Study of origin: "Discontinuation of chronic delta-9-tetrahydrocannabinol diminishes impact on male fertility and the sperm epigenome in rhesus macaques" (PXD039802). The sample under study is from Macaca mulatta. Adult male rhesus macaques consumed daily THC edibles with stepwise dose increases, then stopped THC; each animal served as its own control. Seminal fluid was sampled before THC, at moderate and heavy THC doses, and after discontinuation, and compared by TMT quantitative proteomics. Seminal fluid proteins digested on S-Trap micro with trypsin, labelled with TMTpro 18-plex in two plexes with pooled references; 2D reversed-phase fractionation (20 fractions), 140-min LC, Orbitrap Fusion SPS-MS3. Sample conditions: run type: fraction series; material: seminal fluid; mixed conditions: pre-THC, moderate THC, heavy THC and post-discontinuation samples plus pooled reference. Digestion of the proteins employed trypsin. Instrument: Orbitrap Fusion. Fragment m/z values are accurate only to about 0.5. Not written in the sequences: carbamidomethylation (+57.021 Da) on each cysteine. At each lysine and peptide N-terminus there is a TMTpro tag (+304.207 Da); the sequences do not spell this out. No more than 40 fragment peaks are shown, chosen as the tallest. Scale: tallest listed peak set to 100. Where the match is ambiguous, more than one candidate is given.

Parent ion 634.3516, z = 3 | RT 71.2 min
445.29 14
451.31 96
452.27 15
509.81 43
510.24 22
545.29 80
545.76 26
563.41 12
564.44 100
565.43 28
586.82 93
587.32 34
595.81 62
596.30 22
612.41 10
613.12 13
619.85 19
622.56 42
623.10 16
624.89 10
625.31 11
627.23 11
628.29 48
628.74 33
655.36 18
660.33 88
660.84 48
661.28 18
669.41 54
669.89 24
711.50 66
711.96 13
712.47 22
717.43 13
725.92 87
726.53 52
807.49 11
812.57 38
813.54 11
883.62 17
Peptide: no confident match